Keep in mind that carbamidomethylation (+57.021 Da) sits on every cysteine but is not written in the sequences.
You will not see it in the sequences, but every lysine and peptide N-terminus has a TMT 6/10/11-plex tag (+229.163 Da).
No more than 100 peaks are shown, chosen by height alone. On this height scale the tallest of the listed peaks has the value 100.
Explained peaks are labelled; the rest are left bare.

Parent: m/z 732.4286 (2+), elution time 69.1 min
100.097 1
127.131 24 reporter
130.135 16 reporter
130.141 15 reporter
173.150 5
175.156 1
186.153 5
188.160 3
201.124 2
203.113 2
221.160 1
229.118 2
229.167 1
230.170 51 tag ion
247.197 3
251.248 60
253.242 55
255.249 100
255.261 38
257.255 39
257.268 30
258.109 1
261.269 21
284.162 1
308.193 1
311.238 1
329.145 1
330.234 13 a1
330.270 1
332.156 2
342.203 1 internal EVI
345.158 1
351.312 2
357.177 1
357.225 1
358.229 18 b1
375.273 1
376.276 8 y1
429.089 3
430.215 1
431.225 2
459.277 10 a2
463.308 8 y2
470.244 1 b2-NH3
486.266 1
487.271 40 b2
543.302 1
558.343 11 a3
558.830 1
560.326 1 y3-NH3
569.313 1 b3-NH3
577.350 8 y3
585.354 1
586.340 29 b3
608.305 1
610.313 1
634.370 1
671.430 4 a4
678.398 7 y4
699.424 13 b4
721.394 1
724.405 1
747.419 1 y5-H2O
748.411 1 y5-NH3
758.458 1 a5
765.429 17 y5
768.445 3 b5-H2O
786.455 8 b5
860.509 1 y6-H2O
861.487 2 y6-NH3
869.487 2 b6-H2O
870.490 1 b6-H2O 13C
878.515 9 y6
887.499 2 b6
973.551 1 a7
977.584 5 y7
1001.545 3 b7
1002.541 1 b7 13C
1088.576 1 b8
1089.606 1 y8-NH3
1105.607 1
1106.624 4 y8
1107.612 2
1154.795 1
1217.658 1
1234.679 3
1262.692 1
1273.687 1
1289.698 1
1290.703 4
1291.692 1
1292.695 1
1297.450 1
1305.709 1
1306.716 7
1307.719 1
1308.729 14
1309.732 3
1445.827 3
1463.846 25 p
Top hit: QEVISTNSK (prob. 99%)
Modifications: only the fixed ones
Calculated monoisotopic mass: 1462.8397 Da
Precursor mass error: +2.0 ppm
Bond coverage: 8 of 8
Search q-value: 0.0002
Species: Cyprinodon variegatus
Observed mass: 1462.843 Da
Order not fixed by the main ion series: none

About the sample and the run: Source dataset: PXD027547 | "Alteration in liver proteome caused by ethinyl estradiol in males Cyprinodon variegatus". The material is from Cyprinodon variegatus. Experimental condition: run type: fraction series; material: liver; sex: male; TMT mix: 5 ethinyl estradiol 100 ng/L pools and 5 solvent control (DMSO) pools; time: 7 days exposure. Digestion protease: trypsin. Note that the instrument was LTQ Orbitrap Elite.